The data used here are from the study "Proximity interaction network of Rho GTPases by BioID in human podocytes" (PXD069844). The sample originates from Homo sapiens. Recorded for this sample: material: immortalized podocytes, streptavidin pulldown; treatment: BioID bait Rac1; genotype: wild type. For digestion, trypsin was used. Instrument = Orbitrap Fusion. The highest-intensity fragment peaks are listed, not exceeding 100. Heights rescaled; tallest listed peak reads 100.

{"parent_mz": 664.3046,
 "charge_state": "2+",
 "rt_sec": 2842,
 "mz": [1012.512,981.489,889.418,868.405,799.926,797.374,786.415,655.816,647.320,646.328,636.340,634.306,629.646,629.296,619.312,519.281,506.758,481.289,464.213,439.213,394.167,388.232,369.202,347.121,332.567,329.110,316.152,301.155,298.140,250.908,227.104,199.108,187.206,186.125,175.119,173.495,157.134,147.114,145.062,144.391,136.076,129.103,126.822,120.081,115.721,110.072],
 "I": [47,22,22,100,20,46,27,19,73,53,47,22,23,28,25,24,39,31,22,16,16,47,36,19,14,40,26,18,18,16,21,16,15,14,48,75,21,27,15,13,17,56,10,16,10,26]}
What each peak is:
* 147.11 = y1
* 519.28 = y4
* 634.31 = y5
* 797.37 = y6
* 868.41 = y7
* 981.49 = y8
* 145.06 = b2
* 347.12 = b4
* 129.10 = y1-H2O
* 316.15 = y3-NH3
* 329.11 = b4-H2O
* 136.08 = imm Y
First choice: GSDSIAYDK[Carboxymethyl]GEK [favoured, 70%]
Observed mass: 1326.595 Da